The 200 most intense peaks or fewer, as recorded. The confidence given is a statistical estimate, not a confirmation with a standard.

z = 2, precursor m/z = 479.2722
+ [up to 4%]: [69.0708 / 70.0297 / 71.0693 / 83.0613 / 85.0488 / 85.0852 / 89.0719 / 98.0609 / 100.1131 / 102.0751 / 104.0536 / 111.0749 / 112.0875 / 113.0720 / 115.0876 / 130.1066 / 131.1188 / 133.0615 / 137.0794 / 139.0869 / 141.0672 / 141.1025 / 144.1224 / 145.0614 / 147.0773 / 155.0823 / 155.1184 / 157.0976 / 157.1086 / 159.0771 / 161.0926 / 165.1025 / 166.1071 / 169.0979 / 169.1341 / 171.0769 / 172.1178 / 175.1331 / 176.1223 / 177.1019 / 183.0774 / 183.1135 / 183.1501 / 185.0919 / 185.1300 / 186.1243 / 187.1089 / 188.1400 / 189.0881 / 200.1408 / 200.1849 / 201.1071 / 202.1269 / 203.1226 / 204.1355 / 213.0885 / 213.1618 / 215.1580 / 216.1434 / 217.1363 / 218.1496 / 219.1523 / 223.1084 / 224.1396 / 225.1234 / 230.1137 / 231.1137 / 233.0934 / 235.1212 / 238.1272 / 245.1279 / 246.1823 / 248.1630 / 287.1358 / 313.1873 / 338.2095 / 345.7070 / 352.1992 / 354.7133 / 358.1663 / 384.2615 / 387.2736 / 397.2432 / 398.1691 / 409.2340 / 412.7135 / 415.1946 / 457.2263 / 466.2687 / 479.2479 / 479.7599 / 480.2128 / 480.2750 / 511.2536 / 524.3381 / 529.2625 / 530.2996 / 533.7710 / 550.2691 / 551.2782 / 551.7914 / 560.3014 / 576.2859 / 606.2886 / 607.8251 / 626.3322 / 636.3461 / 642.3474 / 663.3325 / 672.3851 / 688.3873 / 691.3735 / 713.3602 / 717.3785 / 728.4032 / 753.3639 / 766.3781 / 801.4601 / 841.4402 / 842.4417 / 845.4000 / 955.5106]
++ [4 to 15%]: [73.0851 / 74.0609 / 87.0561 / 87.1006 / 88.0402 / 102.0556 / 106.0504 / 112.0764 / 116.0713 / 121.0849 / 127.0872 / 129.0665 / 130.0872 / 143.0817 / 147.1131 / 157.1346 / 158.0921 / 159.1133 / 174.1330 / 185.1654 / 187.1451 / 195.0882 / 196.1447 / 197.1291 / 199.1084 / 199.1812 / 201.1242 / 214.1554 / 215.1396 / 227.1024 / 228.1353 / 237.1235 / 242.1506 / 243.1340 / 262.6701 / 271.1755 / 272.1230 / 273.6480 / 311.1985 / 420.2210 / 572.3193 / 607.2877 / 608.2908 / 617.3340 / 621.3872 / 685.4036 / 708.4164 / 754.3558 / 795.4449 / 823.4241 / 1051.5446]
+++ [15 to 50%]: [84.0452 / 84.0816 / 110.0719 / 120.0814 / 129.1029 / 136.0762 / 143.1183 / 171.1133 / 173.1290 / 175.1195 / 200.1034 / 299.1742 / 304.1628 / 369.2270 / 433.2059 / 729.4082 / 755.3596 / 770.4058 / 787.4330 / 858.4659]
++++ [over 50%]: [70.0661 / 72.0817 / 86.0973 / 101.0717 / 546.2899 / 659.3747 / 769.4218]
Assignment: VAQILEER
Reliability: 0.99
Modified residues: none | Calculated mass: 956.5291 Da | Share of listed intensity explained: 56% | Bond coverage: 7 of 7 | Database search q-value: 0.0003 | Organism: Enterobacter cloacae | Order not shown by the fragments: none
Assignments:
86.0973 L/I immonium
72.0817 V immonium
659.3747 y5
546.2899 y4
101.0717 Q immonium
769.4218 y6-H2O
787.4330 y6
143.1183 a2
858.4659 y7
299.1742 b3
171.1133 b2
304.1628 y2
175.1195 y1
433.2059 y3
84.0452 E-H2O immonium
770.4058 y6-NH3
200.1034 AQ internal
87.1006 L/I immonium 13C
102.0556 E immonium
214.1554 QI-CO internal
273.6480 y4 2+
158.0921 y1-NH3
215.1396 LE-CO internal
243.1340 LE internal
73.0851 V immonium 13C
242.1506 QI internal
271.1755 a3
313.1873 AQI internal
144.1224 a2 13C
415.1946 y3-H2O
225.1234 LE-H2O internal
176.1223 y1 13C
112.0875 R-NH3 immonium
287.1358 y2-NH3
642.3474 y5-NH3
216.1434 LE-CO internal 13C
201.1071 AQ internal 13C
85.0488 E-H2O immonium 13C
102.0751 Q immonium 13C
529.2625 y4-NH3
172.1178 b2 13C
841.4402 y7-NH3
157.1086 y1-H2O
215.1580 QI-CO internal 13C

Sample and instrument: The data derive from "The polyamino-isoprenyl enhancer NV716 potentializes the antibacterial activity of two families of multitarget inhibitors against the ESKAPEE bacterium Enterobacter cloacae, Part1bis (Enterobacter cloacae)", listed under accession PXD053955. The sample material stems from Enterobacter cloacae. Sample details: strain: ATCC 23355; material: cell lysate; extract: streptavidin enrichment of click-labelled proteins. Digestion of the proteins employed trypsin. Spectra were acquired on Q Exactive Plus. Charge deconvolution was applied to those fragments whose charge was readable.